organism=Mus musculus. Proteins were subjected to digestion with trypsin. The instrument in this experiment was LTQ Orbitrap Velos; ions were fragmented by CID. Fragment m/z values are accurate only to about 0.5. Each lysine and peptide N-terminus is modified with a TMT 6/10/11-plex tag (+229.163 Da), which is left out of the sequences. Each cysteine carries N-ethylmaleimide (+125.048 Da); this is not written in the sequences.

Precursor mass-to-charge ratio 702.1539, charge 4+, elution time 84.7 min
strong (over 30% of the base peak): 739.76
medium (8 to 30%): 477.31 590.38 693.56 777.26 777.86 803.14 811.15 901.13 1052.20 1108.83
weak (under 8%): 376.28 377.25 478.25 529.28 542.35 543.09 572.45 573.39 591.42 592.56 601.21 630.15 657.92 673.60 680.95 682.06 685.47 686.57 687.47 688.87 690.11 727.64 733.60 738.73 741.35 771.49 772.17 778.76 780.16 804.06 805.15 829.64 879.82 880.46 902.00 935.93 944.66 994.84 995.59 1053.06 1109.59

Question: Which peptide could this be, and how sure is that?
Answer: {"NLQTWMKDEPVSTNLLTK": "almost certain"}

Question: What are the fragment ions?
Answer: {"y1": 376.28, "y1 isotope": 377.25, "y2": 477.31, "y2 isotope": 478.25, "y3-H2O": 572.45, "y3-H2O isotope": 573.39, "y3": 590.38, "y3 isotope": 591.42, "b7 2+": 680.95, "y4-H2O": 685.47, "b15 3+": 739.76, "y15 3+": 741.35, "y16-H2O 3+": 777.86, "b9 2+": 803.14, "b11 2+": 901.13, "b12 2+": 944.66, "b14 2+": 1052.20, "b15 2+": 1108.83}

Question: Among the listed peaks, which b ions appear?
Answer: b7, b9, b11, b12, b14 and b15.

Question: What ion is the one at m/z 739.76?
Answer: Assignment for m/z 739.76: b15 3+, i.e. the first 15 residues (NLQTWMKDEPVSTNL), charge 3+.